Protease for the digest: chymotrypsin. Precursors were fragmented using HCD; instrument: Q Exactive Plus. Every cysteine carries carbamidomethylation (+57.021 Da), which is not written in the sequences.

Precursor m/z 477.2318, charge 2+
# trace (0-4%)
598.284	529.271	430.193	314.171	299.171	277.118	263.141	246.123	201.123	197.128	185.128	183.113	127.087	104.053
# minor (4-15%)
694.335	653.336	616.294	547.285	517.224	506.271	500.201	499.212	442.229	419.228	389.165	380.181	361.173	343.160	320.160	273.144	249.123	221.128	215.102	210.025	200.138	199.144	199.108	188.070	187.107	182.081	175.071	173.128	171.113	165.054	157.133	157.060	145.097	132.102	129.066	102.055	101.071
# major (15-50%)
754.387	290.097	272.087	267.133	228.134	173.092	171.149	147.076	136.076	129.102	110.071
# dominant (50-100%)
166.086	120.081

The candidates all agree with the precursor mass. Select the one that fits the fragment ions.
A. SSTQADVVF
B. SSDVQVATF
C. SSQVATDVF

(B)

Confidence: 99%
Assigned peaks:
immonium Q 101.071
immonium F 120.081
int. AT-CO 145.097
a2 147.076
b2-H2O 157.060
y1 166.086
int. VA 171.113
int. AT 173.092
b2 175.071
int. DV-CO 187.107
int. VQ-CO 200.138
int. DV 215.102
int. VQ 228.134
y2-H2O 249.123
y2 267.133
b3-H2O 272.087
b3 290.097
int. QVA 299.171
y3-H2O 320.160
int. DVQ 343.160
a4 361.173
b4 389.165
y4-H2O 419.228
int. SDVQ 430.193
int. DVQV 442.229
b5-H2O 499.212
b5-NH3 500.201
b5 517.224
y5-H2O 547.285
b6-H2O 598.284
b6 616.294